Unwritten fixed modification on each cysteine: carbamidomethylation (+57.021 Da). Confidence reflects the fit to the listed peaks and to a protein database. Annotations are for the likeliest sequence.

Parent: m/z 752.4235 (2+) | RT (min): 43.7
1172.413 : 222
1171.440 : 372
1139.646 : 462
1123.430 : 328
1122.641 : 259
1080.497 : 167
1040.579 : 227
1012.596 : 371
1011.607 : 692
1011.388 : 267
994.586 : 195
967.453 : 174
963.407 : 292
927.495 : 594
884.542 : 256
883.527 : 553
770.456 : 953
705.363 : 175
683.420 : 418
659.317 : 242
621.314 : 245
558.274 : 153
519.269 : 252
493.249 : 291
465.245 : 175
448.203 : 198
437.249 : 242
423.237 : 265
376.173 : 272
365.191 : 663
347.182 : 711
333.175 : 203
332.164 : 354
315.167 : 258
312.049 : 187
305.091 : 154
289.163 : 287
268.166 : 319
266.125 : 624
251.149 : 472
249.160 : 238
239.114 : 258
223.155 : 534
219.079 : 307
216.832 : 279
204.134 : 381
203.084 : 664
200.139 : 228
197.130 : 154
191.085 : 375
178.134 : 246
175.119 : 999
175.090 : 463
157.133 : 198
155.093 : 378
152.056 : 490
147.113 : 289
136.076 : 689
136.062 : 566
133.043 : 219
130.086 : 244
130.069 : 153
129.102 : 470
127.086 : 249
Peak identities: 175.119 -> y1, 200.139 -> a2, 347.182 -> b3-H2O, 365.191 -> b3, 493.249 -> b4, 621.314 -> b5, 683.420 -> y6, 770.456 -> y7, 883.527 -> y8, 994.586 -> y9-NH3, 1011.607 -> y9, 1122.641 -> y10-NH3, 1139.646 -> y10
Best match: NLHQQISPVLAQR
Confidence in the match: 99%
Modifications: none; Elemental formula: C65H110N22O19; Calculated monoisotopic mass: 1502.8318 Da; Source protein: Phospho-2-dehydro-3-deoxyheptonate aldolase (aroF, B4EUW8); Residues: 344-356; Species: Proteus mirabilis
Likely co-fragmented peptide: IATHIIDYQDEGK, 2+, precursor 751.88. Ions: 147.113 -> y1, 204.134 -> y2, 333.175 -> y3, 423.237 -> b4, 448.203 -> y4, 927.495 -> b8

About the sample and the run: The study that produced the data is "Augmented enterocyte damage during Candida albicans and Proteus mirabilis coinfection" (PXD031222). Organisms in this study: Candida albicans and Proteus mirabilis HI4320. The sample: strain: HI4320; medium: KBM cell culture medium; treatment: none (unconditioned medium); time: 5 h. The proteins were cleaved with trypsin. The mass spectrometer used for acquisition was Q Exactive HF.